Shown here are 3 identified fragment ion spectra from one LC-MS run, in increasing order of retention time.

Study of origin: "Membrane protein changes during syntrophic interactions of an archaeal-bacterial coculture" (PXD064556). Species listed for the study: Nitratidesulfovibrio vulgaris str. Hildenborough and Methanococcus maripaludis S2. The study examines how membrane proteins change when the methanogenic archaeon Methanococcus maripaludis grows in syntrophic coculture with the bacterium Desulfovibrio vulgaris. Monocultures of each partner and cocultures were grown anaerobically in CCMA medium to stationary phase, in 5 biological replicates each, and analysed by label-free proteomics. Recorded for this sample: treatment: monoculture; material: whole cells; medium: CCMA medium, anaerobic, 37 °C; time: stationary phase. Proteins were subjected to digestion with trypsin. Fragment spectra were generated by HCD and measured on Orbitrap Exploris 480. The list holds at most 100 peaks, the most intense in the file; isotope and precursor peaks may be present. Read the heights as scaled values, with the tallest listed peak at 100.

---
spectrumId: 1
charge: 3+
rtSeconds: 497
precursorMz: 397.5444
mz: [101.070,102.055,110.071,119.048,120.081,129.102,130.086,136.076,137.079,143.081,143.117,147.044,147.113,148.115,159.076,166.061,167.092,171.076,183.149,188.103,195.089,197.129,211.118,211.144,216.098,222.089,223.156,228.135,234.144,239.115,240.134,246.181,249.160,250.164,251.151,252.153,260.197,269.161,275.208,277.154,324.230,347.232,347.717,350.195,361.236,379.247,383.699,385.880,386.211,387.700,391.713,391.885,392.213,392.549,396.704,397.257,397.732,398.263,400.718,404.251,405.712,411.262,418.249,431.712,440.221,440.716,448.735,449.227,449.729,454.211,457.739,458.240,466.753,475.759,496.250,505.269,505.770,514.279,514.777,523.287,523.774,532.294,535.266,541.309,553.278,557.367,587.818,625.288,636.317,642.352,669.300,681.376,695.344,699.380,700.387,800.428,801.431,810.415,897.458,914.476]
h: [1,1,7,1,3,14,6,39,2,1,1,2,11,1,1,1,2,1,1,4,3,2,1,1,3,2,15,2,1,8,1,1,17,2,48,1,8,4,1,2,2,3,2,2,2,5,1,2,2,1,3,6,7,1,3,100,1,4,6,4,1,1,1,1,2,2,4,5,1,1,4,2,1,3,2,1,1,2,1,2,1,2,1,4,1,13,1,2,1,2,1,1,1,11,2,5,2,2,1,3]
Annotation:
* 147.11 = y1
* 246.18 = y2
* 347.23 = y3
* 404.25 = y4
* 541.31 = y5
* 642.35 = y6
* 699.38 = y7
* 350.20 = y7 2+
* 800.43 = y8
* 400.72 = y8 2+
* 914.48 = y9
* 457.74 = y9 2+
* 514.28 = y10 2+
* 277.15 = b2
* 129.10 = y1-H2O
* 130.09 = y1-NH3
* 681.38 = y7-H2O
* 391.71 = y8-H2O 2+
* 897.46 = y9-NH3
* 448.74 = y9-H2O 2+
* 449.23 = y9-NH3 2+
* 505.27 = y10-H2O 2+
* 249.16 = a2
* 110.07 = Imm-H
* 136.08 = Imm-Y
* 137.08 = Imm-Y iso1
* 148.12 = y1 iso1
* 250.16 = a2 iso1
* 449.73 = y9-NH3 2+ iso1
* 458.24 = y9 2+ iso1
* 505.77 = y10-H2O 2+ iso1
* 514.78 = y10 2+ iso1
* 700.39 = y7 iso1
* 801.43 = y8 iso1
Match: YINTGTHGTVK
Confidence: 0.99
Next best: none
PTMs: none; Precursor mass error: +1.9 ppm; Bond coverage: 10 of 10

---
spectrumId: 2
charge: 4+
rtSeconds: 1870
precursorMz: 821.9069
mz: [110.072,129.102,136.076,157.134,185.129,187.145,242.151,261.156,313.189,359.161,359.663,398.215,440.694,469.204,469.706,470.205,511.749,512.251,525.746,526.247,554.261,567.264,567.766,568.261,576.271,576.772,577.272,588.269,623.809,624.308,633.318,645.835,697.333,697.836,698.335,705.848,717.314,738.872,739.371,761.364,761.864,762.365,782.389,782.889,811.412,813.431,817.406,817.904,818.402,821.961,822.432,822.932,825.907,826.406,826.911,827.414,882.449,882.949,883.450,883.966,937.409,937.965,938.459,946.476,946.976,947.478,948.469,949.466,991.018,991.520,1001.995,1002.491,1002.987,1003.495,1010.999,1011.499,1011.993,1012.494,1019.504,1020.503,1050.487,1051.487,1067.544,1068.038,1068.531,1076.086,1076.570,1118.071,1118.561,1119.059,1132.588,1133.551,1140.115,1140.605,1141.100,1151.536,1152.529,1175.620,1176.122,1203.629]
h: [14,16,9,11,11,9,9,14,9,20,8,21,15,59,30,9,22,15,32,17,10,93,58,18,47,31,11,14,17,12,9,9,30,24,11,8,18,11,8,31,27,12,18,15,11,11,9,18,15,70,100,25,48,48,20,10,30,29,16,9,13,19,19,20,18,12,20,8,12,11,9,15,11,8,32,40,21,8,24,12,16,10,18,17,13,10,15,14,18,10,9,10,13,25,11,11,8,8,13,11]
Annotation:
* 261.16 = y2
* 398.22 = y3
* 811.41 = y7
* 948.47 = y8
* 1019.50 = y9
* 1132.59 = y10
* 1203.63 = y11
* 645.84 = y12 2+
* 738.87 = y13 2+
* 782.39 = y14 2+
* 825.91 = y15 2+
* 882.45 = y16 2+
* 946.48 = y17 2+
* 1011.00 = y18 2+
* 1067.54 = y19 2+
* 1118.07 = y20 2+
* 588.27 = b4
* 717.31 = b5
* 359.16 = b5 2+
* 440.69 = b6 2+
* 937.41 = b7
* 469.20 = b7 2+
* 1050.49 = b8
* 525.75 = b8 2+
* 1151.54 = b9
* 576.27 = b9 2+
* 697.33 = b11 2+
* 761.36 = b12 2+
* 817.90 = b13 2+
* 1133.55 = b19 2+
* 129.10 = y1-H2O
* 937.97 = y17-NH3 2+
* 1002.00 = y18-H2O 2+
* 567.26 = b9-H2O 2+
* 623.81 = b10-H2O 2+
* 817.41 = p-H2O 4+
* 157.13 = internal AI-CO
* 185.13 = internal AI
* 242.15 = internal QL
* 110.07 = Imm-H
* 136.08 = Imm-Y
* 359.66 = b5 2+ iso1
* 469.71 = b7 2+ iso1
* 470.21 = b7 2+ iso2
* 526.25 = b8 2+ iso1
* 567.77 = b9-H2O 2+ iso1
* 576.77 = b9 2+ iso1
* 577.27 = b9 2+ iso2
* 624.31 = b10-H2O 2+ iso1
* 697.84 = b11 2+ iso1
* 698.34 = b11 2+ iso2
* 739.37 = y13 2+ iso1
* 761.86 = b12 2+ iso1
* 762.37 = b12 2+ iso2
* 782.89 = y14 2+ iso1
* 818.40 = b13 2+ iso1
* 826.41 = y15 2+ iso1
* 826.91 = y15 2+ iso2
* 827.41 = y15 2+ iso3
* 882.95 = y16 2+ iso1
* 883.45 = y16 2+ iso2
* 938.46 = y17-NH3 2+ iso1
* 946.98 = y17 2+ iso1
* 947.48 = y17 2+ iso2
* 949.47 = y8 iso1
* 1002.49 = y18-H2O 2+ iso1
* 1002.99 = y18-H2O 2+ iso2
* 1003.50 = y18-H2O 2+ iso3
* 1011.50 = y18 2+ iso1
* 1011.99 = y18 2+ iso2
* 1012.49 = y18 2+ iso3
* 1020.50 = y9 iso1
* 1051.49 = b8 iso1
* 1068.04 = y19 2+ iso1
* 1068.53 = y19 2+ iso2
Match: RYMHEYGLTIEQLSSWSAIAHENAVHNK
Confidence: 0.99
Next best: none
PTMs: none; Precursor mass error: +4.6 ppm; Bond coverage: 20 of 27

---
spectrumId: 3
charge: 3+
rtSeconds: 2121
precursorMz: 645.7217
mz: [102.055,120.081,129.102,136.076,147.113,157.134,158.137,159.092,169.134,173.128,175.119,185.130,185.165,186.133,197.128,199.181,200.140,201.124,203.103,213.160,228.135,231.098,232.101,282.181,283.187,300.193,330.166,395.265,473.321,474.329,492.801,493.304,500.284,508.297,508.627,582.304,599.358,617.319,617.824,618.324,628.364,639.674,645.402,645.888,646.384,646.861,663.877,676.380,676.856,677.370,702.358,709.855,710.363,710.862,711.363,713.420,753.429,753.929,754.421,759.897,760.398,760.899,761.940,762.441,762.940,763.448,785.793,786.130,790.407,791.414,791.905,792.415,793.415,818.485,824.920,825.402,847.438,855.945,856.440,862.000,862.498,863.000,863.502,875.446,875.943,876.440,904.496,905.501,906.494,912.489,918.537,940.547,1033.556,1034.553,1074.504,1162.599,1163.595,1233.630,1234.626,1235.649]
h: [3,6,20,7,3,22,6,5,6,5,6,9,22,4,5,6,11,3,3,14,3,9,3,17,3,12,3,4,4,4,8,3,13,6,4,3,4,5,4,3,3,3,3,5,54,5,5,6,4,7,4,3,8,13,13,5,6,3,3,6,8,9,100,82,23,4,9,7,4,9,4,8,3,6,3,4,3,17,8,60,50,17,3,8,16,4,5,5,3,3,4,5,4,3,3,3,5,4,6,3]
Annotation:
* 175.12 = y1
* 492.80 = y9 2+
* 663.88 = y12 2+
* 713.42 = y13 2+
* 761.94 = y14 2+
* 818.49 = y15 2+
* 862.00 = y16 2+
* 918.54 = y17 2+
* 213.16 = b2
* 300.19 = b3
* 753.43 = y14-NH3 2+
* 282.18 = b3-H2O
* 395.27 = b4-H2O
* 185.17 = a2
* 102.06 = Imm-E
* 283.19 = b3-H2O iso1
* 493.30 = y9 2+ iso1
* 753.93 = y14-NH3 2+ iso1
* 762.44 = y14 2+ iso1
* 762.94 = y14 2+ iso2
* 862.50 = y16 2+ iso1
* 863.00 = y16 2+ iso2
* 863.50 = y16 2+ iso3
Match: VISIPVLNDEGRVVGIVR
Confidence: 0.99
Next best: none
PTMs: none; Precursor mass error: +6.2 ppm; Bond coverage: 8 of 17